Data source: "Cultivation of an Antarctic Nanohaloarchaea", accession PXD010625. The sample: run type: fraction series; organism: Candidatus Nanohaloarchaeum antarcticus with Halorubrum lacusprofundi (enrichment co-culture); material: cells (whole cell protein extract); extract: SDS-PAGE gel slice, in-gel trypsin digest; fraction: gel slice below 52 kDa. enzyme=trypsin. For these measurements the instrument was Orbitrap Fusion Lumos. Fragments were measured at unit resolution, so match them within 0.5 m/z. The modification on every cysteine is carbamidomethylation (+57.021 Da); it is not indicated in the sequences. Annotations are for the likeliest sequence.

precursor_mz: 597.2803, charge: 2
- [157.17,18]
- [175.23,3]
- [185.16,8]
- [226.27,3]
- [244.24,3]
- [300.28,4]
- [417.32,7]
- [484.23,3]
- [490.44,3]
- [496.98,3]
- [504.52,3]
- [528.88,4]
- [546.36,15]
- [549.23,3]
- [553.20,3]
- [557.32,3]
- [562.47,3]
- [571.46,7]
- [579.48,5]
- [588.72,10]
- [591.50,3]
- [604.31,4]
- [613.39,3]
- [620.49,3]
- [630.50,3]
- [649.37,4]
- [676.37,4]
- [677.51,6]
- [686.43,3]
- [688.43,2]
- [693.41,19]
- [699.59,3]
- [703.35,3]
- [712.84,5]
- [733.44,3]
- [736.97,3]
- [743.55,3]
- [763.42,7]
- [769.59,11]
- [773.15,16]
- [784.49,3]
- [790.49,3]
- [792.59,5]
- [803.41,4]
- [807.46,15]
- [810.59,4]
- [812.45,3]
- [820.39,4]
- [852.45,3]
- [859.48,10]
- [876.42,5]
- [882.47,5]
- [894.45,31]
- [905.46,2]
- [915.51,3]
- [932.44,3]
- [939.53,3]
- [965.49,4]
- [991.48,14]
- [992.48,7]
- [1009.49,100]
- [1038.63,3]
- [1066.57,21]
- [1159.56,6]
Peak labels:
* 157.17 = a2 or y1-H2O
* 175.23 = y1
* 185.16 = b2
* 300.28 = b3
* 417.32 = y3
* 484.23 = b5-NH3
* 546.36 = y4
* 676.37 = y5-NH3
* 693.41 = y5
* 790.49 = y6-NH3
* 807.46 = y6
* 876.42 = y7-H2O
* 894.45 = y7
* 905.46 = b8
* 991.48 = y8-H2O or a9
* 1009.49 = y8
Top hit: AIDSNFEQNR
Probability: 0.99
Modifications: none | Precursor mass error: -1.0 ppm | Share of listed intensity explained: 53% | Bond coverage: 8 of 9